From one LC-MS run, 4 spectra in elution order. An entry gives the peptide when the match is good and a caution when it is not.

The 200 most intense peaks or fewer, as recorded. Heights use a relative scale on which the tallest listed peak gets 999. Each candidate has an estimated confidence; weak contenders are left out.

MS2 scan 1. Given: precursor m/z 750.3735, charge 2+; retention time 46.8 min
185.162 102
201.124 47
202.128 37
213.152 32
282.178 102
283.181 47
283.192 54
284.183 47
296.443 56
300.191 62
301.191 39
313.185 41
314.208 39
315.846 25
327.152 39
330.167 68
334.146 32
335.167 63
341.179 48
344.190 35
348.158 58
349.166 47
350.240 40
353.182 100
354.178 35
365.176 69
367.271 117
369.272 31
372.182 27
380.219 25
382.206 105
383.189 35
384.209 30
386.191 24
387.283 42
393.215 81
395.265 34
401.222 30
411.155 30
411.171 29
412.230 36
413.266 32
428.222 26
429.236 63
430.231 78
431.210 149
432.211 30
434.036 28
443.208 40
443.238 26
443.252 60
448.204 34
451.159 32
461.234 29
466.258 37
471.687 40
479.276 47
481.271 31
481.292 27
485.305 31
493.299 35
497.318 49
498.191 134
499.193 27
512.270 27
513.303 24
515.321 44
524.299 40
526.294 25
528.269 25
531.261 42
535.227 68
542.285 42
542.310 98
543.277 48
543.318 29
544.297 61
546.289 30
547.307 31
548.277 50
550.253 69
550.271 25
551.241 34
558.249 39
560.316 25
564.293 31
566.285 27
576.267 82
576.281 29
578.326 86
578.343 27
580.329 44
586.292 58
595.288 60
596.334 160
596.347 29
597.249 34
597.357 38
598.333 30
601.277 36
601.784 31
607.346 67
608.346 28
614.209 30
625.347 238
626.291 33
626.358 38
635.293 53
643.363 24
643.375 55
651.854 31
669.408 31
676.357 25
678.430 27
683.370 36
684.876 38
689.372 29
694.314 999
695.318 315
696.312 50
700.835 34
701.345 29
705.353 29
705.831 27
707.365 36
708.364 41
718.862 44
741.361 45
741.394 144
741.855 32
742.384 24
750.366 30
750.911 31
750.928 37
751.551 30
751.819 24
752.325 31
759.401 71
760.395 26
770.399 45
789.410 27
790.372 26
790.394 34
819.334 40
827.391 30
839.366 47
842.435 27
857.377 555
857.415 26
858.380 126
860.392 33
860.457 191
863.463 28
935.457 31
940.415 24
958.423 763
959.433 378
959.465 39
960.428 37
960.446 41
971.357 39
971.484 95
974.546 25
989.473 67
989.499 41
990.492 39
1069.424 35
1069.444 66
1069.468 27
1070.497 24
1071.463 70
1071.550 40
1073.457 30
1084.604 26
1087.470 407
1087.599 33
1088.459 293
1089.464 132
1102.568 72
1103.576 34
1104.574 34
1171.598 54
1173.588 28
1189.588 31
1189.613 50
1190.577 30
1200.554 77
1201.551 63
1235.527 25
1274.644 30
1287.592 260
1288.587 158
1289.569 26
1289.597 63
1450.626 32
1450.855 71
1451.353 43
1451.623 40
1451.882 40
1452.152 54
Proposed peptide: VLSLETYPVSS(ph)PK
Assignment confidence: 95%
Modifications: phosphorylation on S11; Calculated monoisotopic mass: 1498.7320 Da; Error: +0.3 ppm; Backbone bonds with an ion: 8 of 12; Residues whose order the peaks leave open: P8-V9, S10-K13
Ion assignments: a2 185.16 | int. LS 201.12 | b3-H2O 282.18 | b3-H2O 13C 283.18 | b3 300.19 | y3-H3PO4 313.19 | int. LSL 314.21 | int. SLE 330.17 | b4-H2O 395.27 | int. SLET 431.21 | int. SLET 13C 432.21 | int. LSLE 443.25 | int. PVSS(ph) 451.16 | y4 498.19 | y4 13C 499.19 | b5-H2O 524.30 | y9-H2O++ 535.23 | b5 542.31 | b5 13C 543.32 | y6-H3PO4 596.33 | b6-H2O 625.35 | y11-H2O++ 635.29 | b6 643.38 | y12-H3PO4++ 651.85 | y6 694.31 | y6 13C 695.32 | y12++ 700.84 | parent-H2O++ 741.36 | parent++ 750.37 | y7-H3PO4 759.40 | y7-H2O 839.37 | y7 857.38 | y7 13C 858.38 | y8-H3PO4 860.46 | y8-H2O 940.42 | y8 958.42 | y8 13C 959.43 | y8 13C2 960.43 | y9-H3PO4 989.50 | y9-H2O 1069.44 | y9 1087.47 | y10-H3PO4 1102.57 | y10-H3PO4 13C 1103.58 | y10-H3PO4 13C2 1104.57 | y11-H3PO4 1189.61 | y10 1200.55 | y10 13C 1201.55 | y11 1287.59 | y11 13C 1288.59 | y11 13C2 1289.60

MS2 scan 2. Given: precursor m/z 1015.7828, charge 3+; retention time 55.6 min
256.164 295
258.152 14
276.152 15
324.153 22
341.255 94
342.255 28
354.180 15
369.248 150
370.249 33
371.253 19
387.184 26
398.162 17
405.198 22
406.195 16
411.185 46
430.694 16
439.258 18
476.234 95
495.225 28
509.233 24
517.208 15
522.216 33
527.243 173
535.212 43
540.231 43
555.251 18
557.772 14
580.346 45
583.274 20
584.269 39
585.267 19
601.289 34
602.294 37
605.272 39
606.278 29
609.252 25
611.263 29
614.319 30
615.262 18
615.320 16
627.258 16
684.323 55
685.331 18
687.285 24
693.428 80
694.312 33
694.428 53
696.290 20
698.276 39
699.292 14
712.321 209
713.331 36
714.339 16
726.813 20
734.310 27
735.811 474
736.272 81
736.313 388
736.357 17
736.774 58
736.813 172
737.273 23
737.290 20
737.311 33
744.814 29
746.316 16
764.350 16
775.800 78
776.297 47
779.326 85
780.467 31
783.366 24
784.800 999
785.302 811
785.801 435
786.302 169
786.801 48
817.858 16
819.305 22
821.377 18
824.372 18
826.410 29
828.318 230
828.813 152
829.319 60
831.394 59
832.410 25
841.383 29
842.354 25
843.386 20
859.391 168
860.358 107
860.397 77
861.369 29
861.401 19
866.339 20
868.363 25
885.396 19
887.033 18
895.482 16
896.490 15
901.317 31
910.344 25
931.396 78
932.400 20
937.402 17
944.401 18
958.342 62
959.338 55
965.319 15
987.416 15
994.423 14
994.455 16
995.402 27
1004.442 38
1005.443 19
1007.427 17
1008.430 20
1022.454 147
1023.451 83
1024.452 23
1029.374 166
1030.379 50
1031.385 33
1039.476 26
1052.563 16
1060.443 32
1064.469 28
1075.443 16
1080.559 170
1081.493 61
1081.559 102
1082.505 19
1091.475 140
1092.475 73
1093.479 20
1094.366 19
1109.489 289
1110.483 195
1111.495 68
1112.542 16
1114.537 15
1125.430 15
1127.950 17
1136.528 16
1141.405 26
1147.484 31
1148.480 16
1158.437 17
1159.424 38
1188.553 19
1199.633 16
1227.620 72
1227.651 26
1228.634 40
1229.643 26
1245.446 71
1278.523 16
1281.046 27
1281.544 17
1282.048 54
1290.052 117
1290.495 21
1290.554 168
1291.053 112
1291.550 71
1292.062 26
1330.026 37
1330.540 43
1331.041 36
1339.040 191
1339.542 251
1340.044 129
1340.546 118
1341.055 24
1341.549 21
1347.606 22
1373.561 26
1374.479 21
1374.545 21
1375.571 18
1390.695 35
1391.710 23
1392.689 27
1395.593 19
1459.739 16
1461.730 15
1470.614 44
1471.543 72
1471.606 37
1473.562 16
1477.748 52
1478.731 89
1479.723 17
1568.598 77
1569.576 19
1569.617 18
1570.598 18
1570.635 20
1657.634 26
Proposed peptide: AALIPGGLSDGQFYSPPESEAGS(ph)EEAEEK
Assignment confidence: 99%
Modifications: phosphorylation on S23; Calculated monoisotopic mass: 3044.3176 Da; Error: +2.9 ppm; Backbone bonds with an ion: 23 of 28; Residues whose order the peaks leave open: A1-L3, G11-Q12, E28-K29
Ion assignments: b3 256.16 | y2 276.15 | int. PPE 324.15 | a4 341.26 | a4 13C 342.26 | b4 369.25 | b4 13C 370.25 | y3-H2O 387.18 | y3 405.20 | int. SPPE 411.19 | y4 476.23 | int. FYSP 495.23 | int. PGGLSD 527.24 | int. PPESE 540.23 | b7 580.35 | y5 605.27 | y5 13C 606.28 | int. PPESEA 611.26 | y13-H3PO4++ 687.29 | b8 693.43 | b8 13C 694.43 | y6 734.31 | y14-H3PO4++ 735.81 | y13++ 736.27 | y14-H3PO4++ 13C 736.31 | y13++ 13C 736.77 | y14-H3PO4++ 13C2 736.81 | y13++ 13C2 737.27 | y14-H3PO4++ 13C3 737.31 | y14-H2O++ 775.80 | y14-H2O++ 13C 776.30 | y15-H3PO4++ 779.33 | b9 780.47 | y14++ 784.80 | y14++ 13C 785.30 | y14++ 13C2 785.80 | y14++ 13C3 786.30 | y15-H2O++ 819.31 | y15++ 828.32 | y15++ 13C 828.81 | y15++ 13C2 829.32 | y8-H3PO4 860.36 | y8-H3PO4 13C 861.37 | b10 895.48 | b10 13C 896.49 | y7 901.32 | y9-H3PO4 931.40 | y9-H3PO4 13C 932.40 | y8 958.34 | y8 13C 959.34 | y9 1029.37 | y9 13C 1030.38 | y9 13C2 1031.39 | y10-H3PO4 1060.44 | b12 1080.56 | b12 13C 1081.56 | y21-H3PO4++ 1127.95 | y10-NH3 1141.41 | y11-H3PO4 1147.48 | y11-H3PO4 13C 1148.48 | y10 1158.44 | a13 1199.63 | b13 1227.65 | y11 1245.45 | y25-H3PO4++ 1290.05 | y24++ 1290.50 | y25-H3PO4++ 13C 1290.55 | y25-H3PO4++ 13C2 1291.05 | y25-H3PO4++ 13C3 1291.55 | y25-H2O++ 1330.03 | y25++ 1339.04 | y25++ 13C 1339.54 | y25++ 13C2 1340.04 | y25++ 13C3 1340.55 | y13-H3PO4 1373.56 | y12 1374.48 | b14 1390.70 | b14 13C 1391.71 | y26++ 1395.59 | b15-H2O 1459.74 | y14-H3PO4 1470.61 | y13 1471.54 | y14-H3PO4 13C 1471.61 | b15 1477.75 | y14 1568.60

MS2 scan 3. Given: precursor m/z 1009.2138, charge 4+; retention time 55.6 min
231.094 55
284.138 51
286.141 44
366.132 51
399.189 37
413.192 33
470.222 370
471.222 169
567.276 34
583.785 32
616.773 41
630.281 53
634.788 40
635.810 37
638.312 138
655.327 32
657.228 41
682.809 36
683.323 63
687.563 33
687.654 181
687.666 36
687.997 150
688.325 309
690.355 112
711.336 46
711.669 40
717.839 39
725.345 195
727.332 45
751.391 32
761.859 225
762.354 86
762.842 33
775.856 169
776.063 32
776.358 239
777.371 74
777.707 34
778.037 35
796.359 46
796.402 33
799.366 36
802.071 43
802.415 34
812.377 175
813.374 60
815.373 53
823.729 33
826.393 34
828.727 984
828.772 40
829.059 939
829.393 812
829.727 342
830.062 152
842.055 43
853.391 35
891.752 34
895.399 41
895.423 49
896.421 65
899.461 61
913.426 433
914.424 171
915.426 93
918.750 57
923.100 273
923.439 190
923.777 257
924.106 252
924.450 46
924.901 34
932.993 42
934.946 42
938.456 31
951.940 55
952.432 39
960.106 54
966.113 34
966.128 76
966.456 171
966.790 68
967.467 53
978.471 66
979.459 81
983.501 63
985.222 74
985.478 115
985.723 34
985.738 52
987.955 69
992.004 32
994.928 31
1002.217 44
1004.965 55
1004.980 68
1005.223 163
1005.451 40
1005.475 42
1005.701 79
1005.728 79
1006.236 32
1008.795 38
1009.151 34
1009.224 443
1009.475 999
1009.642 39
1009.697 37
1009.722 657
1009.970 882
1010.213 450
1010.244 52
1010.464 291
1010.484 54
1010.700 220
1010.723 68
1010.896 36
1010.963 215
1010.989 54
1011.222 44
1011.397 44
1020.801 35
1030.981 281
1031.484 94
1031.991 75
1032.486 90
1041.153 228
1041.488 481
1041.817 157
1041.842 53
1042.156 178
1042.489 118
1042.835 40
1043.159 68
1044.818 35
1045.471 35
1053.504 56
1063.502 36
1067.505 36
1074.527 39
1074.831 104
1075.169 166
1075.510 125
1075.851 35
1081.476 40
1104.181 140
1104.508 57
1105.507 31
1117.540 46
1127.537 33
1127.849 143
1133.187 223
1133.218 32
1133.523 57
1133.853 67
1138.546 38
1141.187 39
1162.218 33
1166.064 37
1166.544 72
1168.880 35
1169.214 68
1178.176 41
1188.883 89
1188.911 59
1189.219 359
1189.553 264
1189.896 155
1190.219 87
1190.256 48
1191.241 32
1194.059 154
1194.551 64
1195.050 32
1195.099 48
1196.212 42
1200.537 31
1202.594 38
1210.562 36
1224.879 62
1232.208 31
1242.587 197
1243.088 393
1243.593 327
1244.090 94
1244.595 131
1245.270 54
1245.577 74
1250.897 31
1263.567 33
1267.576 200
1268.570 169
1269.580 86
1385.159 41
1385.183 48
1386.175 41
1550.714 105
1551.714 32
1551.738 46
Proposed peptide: TEAPAPASSTPQEPWPGPTAPS(ph)PTSRPPWAVDPAFAER
Assignment confidence: 75%
Other candidates: TEAPAPASSTPQEPWPGPTAPSPTS(ph)RPPWAVDPAFAER [10%]; another sequence or form [15%]
Too few site-determining ions to place the modification firmly.
Ion assignments, taking the likeliest candidate: b2 231.09 | int. PW 284.14 | int. STP 286.14 | b4 399.19 | b5 470.22 | b5 13C 471.22 | b6 567.28 | b7 638.31 | y18+++ 687.65 | y6 690.36 | y19+++ 711.34 | y19+++ 13C 711.67 | b8 725.35 | b9 812.38 | b9 13C 813.37 | y23+++ 828.73 | y23+++ 13C 829.06 | y23+++ 13C2 829.39 | y23+++ 13C3 829.73 | b10-H2O 895.42 | b10 913.43 | b10 13C 914.42 | b10 13C2 915.43 | y25+++ 923.10 | y25+++ 13C 923.44 | y25+++ 13C2 923.78 | y25+++ 13C3 924.11 | y26+++ 966.13 | y26+++ 13C 966.46 | y26+++ 13C2 966.79 | parent-NH3++++ 1004.97 | parent-NH3++++ 13C 1005.22 | parent-NH3++++ 13C2 1005.48 | parent-NH3++++ 13C3 1005.73 | parent++++ 1009.22 | parent++++ 13C 1009.48 | parent++++ 13C2 1009.72 | parent++++ 13C3 1009.97 | y18++ 1030.98 | y18++ 13C 1031.48 | y18++ 13C2 1031.99 | y18++ 13C3 1032.49 | y28+++ 1041.15 | y28+++ 13C 1041.49 | y28+++ 13C2 1041.82 | y28+++ 13C3 1042.16 | y29+++ 1074.83 | y29+++ 13C 1075.17 | y29+++ 13C2 1075.51 | y29+++ 13C3 1075.85 | b12 1138.55 | y33+++ 1188.88 | y33+++ 13C 1189.22 | y33+++ 13C2 1189.55 | y33+++ 13C3 1189.90 | y22++ 1194.06 | y22++ 13C 1194.55 | y22++ 13C2 1195.05 | y23++ 1242.59 | y23++ 13C 1243.09 | y23++ 13C2 1243.59 | y23++ 13C3 1244.09 | b13 1267.58 | b13 13C 1268.57 | b13 13C2 1269.58 | b15 1550.71 | b15 13C 1551.71

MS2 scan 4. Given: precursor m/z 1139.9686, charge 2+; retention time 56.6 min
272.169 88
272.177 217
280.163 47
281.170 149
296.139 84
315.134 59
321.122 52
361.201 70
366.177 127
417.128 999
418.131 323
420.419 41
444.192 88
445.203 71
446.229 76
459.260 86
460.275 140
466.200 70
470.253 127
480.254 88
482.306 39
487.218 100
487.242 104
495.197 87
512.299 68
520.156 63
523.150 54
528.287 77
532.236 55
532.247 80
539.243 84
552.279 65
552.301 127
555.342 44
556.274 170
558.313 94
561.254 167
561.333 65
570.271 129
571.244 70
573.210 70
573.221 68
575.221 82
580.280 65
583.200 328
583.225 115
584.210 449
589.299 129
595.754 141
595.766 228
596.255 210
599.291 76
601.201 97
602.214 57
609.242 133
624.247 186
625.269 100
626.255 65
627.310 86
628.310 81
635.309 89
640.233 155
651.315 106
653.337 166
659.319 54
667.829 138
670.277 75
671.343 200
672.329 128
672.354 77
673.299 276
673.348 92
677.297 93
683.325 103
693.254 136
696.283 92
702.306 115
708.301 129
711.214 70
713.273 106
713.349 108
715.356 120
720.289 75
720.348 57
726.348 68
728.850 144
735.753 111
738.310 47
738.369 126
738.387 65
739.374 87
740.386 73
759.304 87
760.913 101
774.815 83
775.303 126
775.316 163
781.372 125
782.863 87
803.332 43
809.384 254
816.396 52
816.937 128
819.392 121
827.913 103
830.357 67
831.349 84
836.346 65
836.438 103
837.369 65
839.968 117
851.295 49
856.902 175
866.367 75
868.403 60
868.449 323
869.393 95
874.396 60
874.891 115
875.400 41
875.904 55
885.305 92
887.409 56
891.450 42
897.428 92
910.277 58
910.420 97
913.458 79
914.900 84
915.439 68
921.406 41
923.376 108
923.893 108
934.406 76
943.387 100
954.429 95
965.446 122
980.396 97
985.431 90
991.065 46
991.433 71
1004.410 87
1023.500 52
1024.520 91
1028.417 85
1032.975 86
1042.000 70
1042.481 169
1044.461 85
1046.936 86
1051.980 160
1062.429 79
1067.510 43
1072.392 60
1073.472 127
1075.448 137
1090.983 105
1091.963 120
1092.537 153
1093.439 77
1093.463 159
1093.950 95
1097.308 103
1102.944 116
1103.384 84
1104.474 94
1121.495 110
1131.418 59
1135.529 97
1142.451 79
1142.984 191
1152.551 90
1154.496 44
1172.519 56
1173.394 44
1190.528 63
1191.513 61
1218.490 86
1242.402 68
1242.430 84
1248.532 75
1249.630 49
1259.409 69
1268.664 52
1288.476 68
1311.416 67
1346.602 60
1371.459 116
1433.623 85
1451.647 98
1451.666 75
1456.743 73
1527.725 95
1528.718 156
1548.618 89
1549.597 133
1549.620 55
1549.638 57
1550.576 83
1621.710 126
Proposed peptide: C(cam)IC(cam)PSLPYS(ph)PVSS(ph)PQSSPR
Assignment confidence: 55%
Other candidates: C(cam)IC(cam)PSLPYS(ph)PVSSPQSS(ph)PR [15%]; C(cam)IC(cam)PSLPYS(ph)PVS(ph)SPQSSPR [10%]; another sequence or form [20%]
Too few site-determining ions to place the modification firmly.
Ion assignments, taking the likeliest candidate: y2 272.17 | y4 446.23 | y5-H2O 556.27 | y10++ 561.25 | y11-H3PO4++ 595.77 | y6-H2O 653.34 | y6 671.34 | y12-H3PO4++ 677.30 | y13++ 774.82 | y14++ 831.35 | y15-NH3++ 866.37 | y16-H3PO4++ 874.40 | y16-H3PO4++ 13C 874.89 | y16-H3PO4++ 13C2 875.40 | y16-H3PO4++ 13C3 875.90 | y16++ 923.38 | y17-H3PO4++ 954.43 | b8 991.43 | y10-H3PO4 1023.50 | parent-H3PO4++ 1090.98 | y10-NH3 1104.47 | y10 1121.50 | y11-H3PO4 1190.53 | y11 1288.48 | y13 1548.62 | y13 13C 1549.62

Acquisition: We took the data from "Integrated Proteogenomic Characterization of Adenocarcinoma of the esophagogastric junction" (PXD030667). The sample originates from Homo sapiens. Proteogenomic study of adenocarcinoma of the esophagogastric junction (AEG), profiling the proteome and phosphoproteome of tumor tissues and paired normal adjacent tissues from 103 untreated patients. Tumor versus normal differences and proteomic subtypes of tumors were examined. Digestion protease: trypsin. Which instrument? autoflex.